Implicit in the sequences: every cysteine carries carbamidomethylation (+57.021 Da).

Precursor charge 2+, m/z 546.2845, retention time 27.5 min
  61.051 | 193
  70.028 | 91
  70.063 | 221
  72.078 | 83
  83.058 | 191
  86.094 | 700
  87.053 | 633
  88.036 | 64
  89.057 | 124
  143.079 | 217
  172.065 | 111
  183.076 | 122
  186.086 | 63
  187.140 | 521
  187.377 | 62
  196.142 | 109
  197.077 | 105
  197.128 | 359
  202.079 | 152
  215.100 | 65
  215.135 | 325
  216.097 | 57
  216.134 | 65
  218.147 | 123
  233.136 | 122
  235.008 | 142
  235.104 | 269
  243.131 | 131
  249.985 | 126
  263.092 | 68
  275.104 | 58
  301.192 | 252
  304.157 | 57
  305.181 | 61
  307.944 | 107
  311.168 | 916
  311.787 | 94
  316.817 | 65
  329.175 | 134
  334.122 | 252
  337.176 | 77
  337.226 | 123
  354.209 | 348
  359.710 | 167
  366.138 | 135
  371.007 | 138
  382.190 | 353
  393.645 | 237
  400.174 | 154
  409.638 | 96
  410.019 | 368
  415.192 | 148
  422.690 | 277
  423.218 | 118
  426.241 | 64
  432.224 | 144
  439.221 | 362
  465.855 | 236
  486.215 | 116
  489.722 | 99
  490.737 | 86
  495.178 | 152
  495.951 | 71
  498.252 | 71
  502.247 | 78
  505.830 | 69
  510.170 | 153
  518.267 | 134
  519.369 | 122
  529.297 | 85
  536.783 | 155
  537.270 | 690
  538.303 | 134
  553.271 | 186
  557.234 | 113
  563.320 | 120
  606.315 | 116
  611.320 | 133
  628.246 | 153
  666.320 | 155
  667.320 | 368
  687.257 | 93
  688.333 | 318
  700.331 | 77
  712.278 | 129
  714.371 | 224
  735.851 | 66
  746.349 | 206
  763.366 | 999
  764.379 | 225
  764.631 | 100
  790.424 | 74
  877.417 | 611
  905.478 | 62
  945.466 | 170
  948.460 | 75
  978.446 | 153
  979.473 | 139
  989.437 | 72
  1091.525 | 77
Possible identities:
* LTNPSFQER (confidence 0.90)
Mods: none; Source protein: UBX domain-containing protein 1 (L484_022030, W9RP67); Neutral mass: 1090.554 Da; Order not shown by the fragments: S5-F6, E8-R9
Ions assigned: Imm-P at 70.063 | Imm-L/I at 86.094 | b2-H2O at 197.128 | a3 at 301.192 | y2 at 304.157 | b3-H2O at 311.168 | y6^2 at 382.190 | y3-NH3 at 415.192 | b4 at 426.241 | y3 at 432.224 | p-H2O^2 at 537.270 | y5 at 666.320 | y6-NH3 at 746.349 | y6 at 763.366 | y7 at 877.417 | y8 at 978.446

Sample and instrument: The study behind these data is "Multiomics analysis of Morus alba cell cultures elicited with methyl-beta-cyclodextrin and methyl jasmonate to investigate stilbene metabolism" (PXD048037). The sample was sourced from Morus alba. Digestion protease: trypsin. Spectra were recorded on 6550 iFunnel Q-TOF LC/MS using CID fragmentation.